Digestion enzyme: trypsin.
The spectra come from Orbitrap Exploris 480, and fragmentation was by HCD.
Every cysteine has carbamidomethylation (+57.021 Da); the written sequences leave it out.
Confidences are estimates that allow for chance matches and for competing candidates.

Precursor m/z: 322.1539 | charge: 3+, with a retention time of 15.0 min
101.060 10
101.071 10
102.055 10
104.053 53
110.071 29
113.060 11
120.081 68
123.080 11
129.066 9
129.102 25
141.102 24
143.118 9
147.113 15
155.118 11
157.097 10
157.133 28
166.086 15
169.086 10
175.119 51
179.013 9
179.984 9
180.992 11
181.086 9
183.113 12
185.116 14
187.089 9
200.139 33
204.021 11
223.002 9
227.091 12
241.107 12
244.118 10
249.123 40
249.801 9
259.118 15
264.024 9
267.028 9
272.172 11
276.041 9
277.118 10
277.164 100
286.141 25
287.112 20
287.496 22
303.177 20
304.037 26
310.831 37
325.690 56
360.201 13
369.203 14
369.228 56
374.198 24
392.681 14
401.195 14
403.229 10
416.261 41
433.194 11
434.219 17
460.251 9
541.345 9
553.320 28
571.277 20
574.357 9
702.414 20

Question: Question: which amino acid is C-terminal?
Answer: That is arginine (R).

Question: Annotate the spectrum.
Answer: {"imm Q": 101.071, "imm M": 104.053, "imm H": 110.071, "imm F": 120.081, "y1": 175.119, "b2-CH4SO": 183.113, "y4^2": 286.141, "y6-CH4SO^2": 401.195, "y6^2": 433.194, "y3": 434.219, "y4": 571.277}

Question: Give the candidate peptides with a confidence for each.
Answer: VM(ox)FHQMR, probability 0.90

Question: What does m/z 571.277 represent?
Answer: The ion observed at m/z 571.277 is y4. It represents the last 4 residues (HQMR), charge 1+.

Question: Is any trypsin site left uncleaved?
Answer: The peptide contains none.